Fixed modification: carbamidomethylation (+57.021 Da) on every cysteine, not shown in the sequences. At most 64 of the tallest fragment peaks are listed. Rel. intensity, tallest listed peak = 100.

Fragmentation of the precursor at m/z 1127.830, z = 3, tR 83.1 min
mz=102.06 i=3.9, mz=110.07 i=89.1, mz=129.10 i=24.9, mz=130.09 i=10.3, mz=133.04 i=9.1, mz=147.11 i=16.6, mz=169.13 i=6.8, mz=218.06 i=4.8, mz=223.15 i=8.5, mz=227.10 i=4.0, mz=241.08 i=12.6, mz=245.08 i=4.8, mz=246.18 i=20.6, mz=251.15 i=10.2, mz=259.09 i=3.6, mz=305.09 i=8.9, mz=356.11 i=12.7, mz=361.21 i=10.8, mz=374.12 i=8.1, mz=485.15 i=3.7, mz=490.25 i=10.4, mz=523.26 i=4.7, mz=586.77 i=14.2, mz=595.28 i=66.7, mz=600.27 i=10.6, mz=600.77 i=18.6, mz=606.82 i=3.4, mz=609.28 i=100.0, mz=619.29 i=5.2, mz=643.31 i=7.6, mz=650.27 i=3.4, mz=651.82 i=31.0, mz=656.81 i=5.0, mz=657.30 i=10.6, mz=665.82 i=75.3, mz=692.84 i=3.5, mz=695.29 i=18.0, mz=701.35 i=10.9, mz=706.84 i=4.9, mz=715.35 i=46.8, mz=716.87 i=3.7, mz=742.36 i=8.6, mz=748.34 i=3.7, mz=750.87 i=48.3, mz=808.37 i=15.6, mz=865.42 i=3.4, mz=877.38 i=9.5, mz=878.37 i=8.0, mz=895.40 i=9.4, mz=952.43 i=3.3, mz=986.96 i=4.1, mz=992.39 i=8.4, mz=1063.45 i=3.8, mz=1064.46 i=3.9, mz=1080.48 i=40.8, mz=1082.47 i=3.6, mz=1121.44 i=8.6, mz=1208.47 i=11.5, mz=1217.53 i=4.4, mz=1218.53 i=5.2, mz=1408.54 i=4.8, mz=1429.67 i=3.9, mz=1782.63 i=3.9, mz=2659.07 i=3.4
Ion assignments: Imm-E = 102.06 | Imm-H = 110.07 | y_1-18 = 129.10 | y_1-17 = 130.09 | a_1 = 133.04 | y_1 = 147.11 | b_2 = 218.06 | HI-28 internal = 223.15 | EE-18 internal = 241.08 | ED internal = 245.08 | y_2 = 246.18 | HI internal = 251.15 | EE internal = 259.09 | b_3 = 305.09 | EED-18 internal = 356.11 | y_3 = 361.21 | EED internal = 374.12 | y_4 = 490.25 | b_12-18^2 = 600.27 | b_12-17^2 = 600.77 | b_12^2 = 609.28 | y_5 = 619.29 | b_13-18^2 = 656.81 | b_13-17^2 = 657.30 | b_13^2 = 665.82 | b_7 = 695.29 | b_14-17^2 = 706.84 | b_14^2 = 715.35 | b_15-17^2 = 742.36 | y_6 = 748.34 | b_15^2 = 750.87 | b_8 = 808.37 | y_7 = 877.38 | b_9 = 895.40 | b_10 = 952.43 | b_19^2 = 986.96 | y_8 = 992.39 | b_11-17 = 1063.45 | b_11-17 13C = 1064.46 | b_11 = 1080.48 | y_19^2 = 1082.47 | y_9 = 1121.44 | y_10 = 1208.47 | b_12 = 1217.53 | b_12 13C = 1218.53 | y_12 = 1408.54
Peptide: CGSGPVHISGQHLVAVEEDAESEDEEEEDVK as its M+1 isotope (90%)
Theoretical neutral mass: 3379.4634 Da; Matched intensity: 80%; Bond coverage: 22 of 30; Protein match: Nucleophosmin (NPM1, P06748); Residues the ladder does not order: C1-G2, G4-H7, V16-D19, A20-E21

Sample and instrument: Species: Homo sapiens. Recorded for this sample: material: peripheral blood mononuclear cells; treatment: untreated control; extract: nuclear proteins; method: Q Exactive LC-MS/MS. Digestion of the proteins employed trypsin. Fragmentation used: HCD.